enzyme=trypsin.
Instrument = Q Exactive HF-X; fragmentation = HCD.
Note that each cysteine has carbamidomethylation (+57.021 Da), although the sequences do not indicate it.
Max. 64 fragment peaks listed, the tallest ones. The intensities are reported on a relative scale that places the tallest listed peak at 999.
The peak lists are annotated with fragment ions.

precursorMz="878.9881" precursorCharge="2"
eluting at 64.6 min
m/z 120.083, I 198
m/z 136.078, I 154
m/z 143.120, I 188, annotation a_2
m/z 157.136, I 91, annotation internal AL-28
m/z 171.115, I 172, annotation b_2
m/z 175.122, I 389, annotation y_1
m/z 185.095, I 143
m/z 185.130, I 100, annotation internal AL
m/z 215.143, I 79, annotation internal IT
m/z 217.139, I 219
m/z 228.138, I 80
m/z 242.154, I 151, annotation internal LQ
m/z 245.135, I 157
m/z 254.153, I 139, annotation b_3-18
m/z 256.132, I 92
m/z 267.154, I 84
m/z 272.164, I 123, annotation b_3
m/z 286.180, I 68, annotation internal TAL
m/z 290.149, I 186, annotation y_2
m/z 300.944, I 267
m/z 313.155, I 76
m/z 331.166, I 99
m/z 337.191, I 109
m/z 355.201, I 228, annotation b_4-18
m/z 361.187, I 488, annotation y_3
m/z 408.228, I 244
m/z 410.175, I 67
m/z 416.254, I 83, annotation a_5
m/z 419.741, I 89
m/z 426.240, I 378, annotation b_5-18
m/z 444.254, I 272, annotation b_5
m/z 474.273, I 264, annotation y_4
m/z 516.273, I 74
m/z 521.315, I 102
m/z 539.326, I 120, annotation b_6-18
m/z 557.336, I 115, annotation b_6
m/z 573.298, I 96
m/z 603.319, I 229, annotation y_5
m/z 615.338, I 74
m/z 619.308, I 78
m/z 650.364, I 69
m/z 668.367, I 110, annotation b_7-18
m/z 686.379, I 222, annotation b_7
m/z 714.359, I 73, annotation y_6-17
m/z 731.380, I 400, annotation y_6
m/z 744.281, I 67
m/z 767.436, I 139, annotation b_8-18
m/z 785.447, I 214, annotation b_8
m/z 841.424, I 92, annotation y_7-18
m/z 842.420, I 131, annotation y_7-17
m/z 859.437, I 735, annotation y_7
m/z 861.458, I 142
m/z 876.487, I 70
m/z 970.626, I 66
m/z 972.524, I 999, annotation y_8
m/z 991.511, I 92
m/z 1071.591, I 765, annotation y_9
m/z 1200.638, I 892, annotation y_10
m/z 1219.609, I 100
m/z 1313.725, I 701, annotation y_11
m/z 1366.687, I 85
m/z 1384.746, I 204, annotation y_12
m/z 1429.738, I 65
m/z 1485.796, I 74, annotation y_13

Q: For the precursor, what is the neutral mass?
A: (m/z − 1.00728) × 2 = 1755.962 Da.

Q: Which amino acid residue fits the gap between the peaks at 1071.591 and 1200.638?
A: The observed gap, 129.047, agrees with the residue mass of glutamate (E), 129.043.

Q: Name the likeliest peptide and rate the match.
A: {"GITTALEVLQQEIADR": "99%"}